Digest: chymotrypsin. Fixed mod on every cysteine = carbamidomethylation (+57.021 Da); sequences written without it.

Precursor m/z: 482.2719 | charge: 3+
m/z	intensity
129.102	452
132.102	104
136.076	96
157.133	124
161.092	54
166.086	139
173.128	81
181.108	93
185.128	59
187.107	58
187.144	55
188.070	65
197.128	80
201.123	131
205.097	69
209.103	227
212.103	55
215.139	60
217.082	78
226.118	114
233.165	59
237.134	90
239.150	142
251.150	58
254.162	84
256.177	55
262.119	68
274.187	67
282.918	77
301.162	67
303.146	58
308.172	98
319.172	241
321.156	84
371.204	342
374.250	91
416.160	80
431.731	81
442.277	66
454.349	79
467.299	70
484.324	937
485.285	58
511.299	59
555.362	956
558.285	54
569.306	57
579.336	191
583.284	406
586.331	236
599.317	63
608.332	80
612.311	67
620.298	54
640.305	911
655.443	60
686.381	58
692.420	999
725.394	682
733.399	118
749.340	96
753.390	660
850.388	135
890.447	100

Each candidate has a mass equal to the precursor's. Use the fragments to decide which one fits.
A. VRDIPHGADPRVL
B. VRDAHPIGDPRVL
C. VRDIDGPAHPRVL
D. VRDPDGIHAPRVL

Choice D (VRDPDGIHAPRVL). Matched b and y ion counts: 4 for A, 4 for B, 7 for C and 10 for D.

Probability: 0.99
Fragment ions: y1 132.102; HA-CO internal 181.108; HA internal 209.103; b4-NH3++ 226.118; b2-NH3 239.150; IH internal 251.150; PR internal 254.162; b2 256.177; GIH internal 308.172; b3 371.204; y4-NH3 467.299; y4 484.324; y5 555.362; b5 583.284; a6 612.311; b6 640.305; y6 692.420; a7 725.394; b7 753.390; b8 890.447